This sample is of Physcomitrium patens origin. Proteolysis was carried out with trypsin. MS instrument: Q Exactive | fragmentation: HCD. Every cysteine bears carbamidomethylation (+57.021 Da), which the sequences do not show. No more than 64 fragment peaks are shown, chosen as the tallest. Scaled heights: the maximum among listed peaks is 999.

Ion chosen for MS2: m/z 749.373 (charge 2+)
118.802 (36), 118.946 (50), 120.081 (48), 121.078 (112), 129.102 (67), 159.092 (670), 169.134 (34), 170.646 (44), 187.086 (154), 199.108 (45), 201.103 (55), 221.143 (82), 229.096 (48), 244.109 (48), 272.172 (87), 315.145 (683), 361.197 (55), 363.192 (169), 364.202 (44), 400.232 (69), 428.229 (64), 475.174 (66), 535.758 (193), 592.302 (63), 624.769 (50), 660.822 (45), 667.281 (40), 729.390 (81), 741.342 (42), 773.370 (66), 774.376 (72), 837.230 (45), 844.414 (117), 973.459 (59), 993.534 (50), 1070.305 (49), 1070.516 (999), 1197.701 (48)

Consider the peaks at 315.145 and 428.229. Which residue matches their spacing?
A gap of 113.084 fits leucine or isoleucine (L/I), residue mass 113.084.

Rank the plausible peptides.
1. AGWLPEDESQLPR, 99%

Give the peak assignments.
{"immonium W": 159.092, "int. GW": 244.109, "y2": 272.172, "b3": 315.145, "a4": 400.232, "b4": 428.229, "y9^2": 535.758, "y10^2": 592.302, "y6": 729.390, "y7": 844.414, "y8": 973.459, "y9": 1070.516}

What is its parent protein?
arginine--tRNA ligase (LOC112288833, A0A2K1JSZ7), residues 466 to 478.

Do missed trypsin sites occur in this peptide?
No site was missed.